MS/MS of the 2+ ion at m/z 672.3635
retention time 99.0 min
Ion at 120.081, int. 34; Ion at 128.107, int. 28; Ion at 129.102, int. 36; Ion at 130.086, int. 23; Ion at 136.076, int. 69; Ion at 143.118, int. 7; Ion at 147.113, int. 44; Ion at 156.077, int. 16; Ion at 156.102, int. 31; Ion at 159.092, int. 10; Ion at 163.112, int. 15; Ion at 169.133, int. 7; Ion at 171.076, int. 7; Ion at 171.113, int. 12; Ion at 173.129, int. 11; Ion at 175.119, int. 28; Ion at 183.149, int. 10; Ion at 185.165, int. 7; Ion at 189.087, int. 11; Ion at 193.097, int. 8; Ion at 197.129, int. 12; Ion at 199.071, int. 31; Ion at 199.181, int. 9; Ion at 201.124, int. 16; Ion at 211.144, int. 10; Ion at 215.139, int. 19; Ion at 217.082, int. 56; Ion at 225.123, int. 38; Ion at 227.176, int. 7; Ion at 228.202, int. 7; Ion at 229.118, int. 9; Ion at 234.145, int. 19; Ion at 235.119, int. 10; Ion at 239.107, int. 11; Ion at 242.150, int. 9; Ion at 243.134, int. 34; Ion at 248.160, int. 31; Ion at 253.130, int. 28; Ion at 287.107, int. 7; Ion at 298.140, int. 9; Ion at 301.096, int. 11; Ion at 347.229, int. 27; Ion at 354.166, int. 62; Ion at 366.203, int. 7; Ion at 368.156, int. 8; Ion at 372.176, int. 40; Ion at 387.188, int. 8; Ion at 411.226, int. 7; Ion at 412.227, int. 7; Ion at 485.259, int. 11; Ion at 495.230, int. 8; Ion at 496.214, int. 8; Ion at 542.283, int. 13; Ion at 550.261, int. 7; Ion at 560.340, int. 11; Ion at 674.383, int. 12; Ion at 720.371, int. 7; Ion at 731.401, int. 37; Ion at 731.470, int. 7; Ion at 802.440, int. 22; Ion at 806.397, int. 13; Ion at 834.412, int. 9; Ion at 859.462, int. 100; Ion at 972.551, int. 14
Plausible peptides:
1) [+42.0106]-ISELGAGNGGVVTK [0.90]
Modifications: acetylation on the N-terminus | Calculated mass: 1342.7092 Da | Matched intensity: 65% | Bonds covered: 11 of 13 | Source protein: Dual specificity mitogen-activated protein kinase kinase 2 (MAP2K2, P36507) | Stretches of unproven order: G9-V11
What each peak is:
Ion at 120.081, int. 34 [unknown]; Ion at 128.107, int. 28 [a1]; Ion at 129.102, int. 36 [y1-H2O]; Ion at 130.086, int. 23 [y1-NH3]; Ion at 136.076, int. 69 [unknown]; Ion at 143.118, int. 7 [int LG-CO]; Ion at 147.113, int. 44 [y1]; Ion at 156.077, int. 16 [unknown]; Ion at 156.102, int. 31 [b1]; Ion at 159.092, int. 10 [unknown]; Ion at 163.112, int. 15 [unknown]; Ion at 169.133, int. 7 [unknown]; Ion at 171.076, int. 7 [unknown]; Ion at 171.113, int. 12 [int LG]; Ion at 173.129, int. 11 [int VT-CO]; Ion at 175.119, int. 28 [unknown]; Ion at 183.149, int. 10 [unknown]; Ion at 185.165, int. 7 [unknown]; Ion at 189.087, int. 11 [int SE-CO]; Ion at 193.097, int. 8 [unknown]; Ion at 197.129, int. 12 [unknown]; Ion at 199.071, int. 31 [int SE-H2O]; Ion at 199.181, int. 9 [unknown]; Ion at 201.124, int. 16 [int VT]; Ion at 211.144, int. 10 [unknown]; Ion at 215.139, int. 19 [a2]; Ion at 217.082, int. 56 [int SE]; Ion at 225.123, int. 38 [b2-H2O]; Ion at 227.176, int. 7 [unknown]; Ion at 228.202, int. 7 [unknown]; Ion at 229.118, int. 9 [unknown]; Ion at 234.145, int. 19 [unknown]; Ion at 235.119, int. 10 [unknown]; Ion at 239.107, int. 11 [unknown]; Ion at 242.150, int. 9 [int LGA]; Ion at 243.134, int. 34 [b2]; Ion at 248.160, int. 31 [y2]; Ion at 253.130, int. 28 [unknown]; Ion at 287.107, int. 7 [unknown]; Ion at 298.140, int. 9 [unknown]; Ion at 301.096, int. 11 [unknown]; Ion at 347.229, int. 27 [y3]; Ion at 354.166, int. 62 [b3-H2O]; Ion at 366.203, int. 7 [y8 2+]; Ion at 368.156, int. 8 [unknown]; Ion at 372.176, int. 40 [b3]; Ion at 387.188, int. 8 [int SELG]; Ion at 411.226, int. 7 [unknown]; Ion at 412.227, int. 7 [unknown]; Ion at 485.259, int. 11 [b4]; Ion at 495.230, int. 8 [unknown]; Ion at 496.214, int. 8 [unknown]; Ion at 542.283, int. 13 [b5]; Ion at 550.261, int. 7 [unknown]; Ion at 560.340, int. 11 [y6]; Ion at 674.383, int. 12 [y7]; Ion at 720.371, int. 7 [unknown]; Ion at 731.401, int. 37 [y8]; Ion at 731.470, int. 7 [unknown]; Ion at 802.440, int. 22 [y9]; Ion at 806.397, int. 13 [unknown]; Ion at 834.412, int. 9 [unknown]; Ion at 859.462, int. 100 [y10]; Ion at 972.551, int. 14 [y11]

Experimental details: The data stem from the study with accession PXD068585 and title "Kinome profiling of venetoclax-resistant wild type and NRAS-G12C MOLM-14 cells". In terms of species, the sample is from Homo sapiens. Protease for the digest: trypsin. Note that the data were acquired on Q Exactive HF with HCD fragmentation.